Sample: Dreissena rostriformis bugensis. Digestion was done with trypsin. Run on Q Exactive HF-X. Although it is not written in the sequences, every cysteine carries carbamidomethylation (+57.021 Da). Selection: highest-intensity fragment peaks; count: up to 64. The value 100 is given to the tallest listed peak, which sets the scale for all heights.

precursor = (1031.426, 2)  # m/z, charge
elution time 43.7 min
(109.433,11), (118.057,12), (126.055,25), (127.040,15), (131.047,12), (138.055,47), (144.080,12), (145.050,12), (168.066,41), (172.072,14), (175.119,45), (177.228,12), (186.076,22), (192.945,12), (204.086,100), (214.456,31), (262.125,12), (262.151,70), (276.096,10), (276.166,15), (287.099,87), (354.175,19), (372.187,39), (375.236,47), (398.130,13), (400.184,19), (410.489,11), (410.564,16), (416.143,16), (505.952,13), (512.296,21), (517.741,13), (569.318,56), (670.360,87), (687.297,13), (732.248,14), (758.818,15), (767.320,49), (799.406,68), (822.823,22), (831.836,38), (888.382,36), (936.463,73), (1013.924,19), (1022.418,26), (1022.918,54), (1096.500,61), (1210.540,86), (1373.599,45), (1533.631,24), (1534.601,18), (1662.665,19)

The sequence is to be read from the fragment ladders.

Precursor at m/z 1031.426 and 2+, hence neutral mass 2060.837 Da.

y ladder from the C-terminus, baseline water + proton = 19.018:
y1 175.119: +156.101 = R
y2 262.151: +87.032 = S
y3 375.236: +113.085 = L/I
y4 512.296: +137.060 = H
y5 569.318: +57.022 = G
y6 670.360: +101.042 = T
y7 799.406: +129.046 = E
y8 936.463: +137.057 = H
y9 1096.500: +160.037 = C(+57.02)
y10 1210.540: +114.040 = N
y11 1373.599: +163.059 = Y
y12 1533.631: +160.032 = C(+57.02)
y13 1662.665: +129.034 = E
Going from the last y ion to the whole peptide (MH+): 399.18 = residues left unassigned

Series: b; read from: N-terminus; start: a proton (1.007):
b ion 172.072: +171.065 = a gap consistent with G + N
b ion 287.099: +115.027 = D
b ion 400.184: +113.085 = L/I

The steps fix {171.065}DLECYNCHETGHLSR, where a mass stands for residues that they leave open. I and L are not distinguished.

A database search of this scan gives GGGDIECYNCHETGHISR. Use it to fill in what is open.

GGG weighs 171.064, for the gap of 171.065.
The peptide's calculated mass is 2060.843 Da.

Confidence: 99%
Labelled peaks: b4 287.099, y6 670.360, y10 1210.540, y8 936.463, y2 262.151, y7 799.406, y9 1096.500, y5 569.318, parent-NH3++ 1022.918, y12++ 767.320, y3 375.236, y1 175.119, y11 1373.599, a5 372.187, y13++ 831.836, y14++ 888.382, parent-H2O++ 1022.418, y12 1533.631, y4 512.296, y13 1662.665, b5 400.184, b3 172.072, y11++ 687.297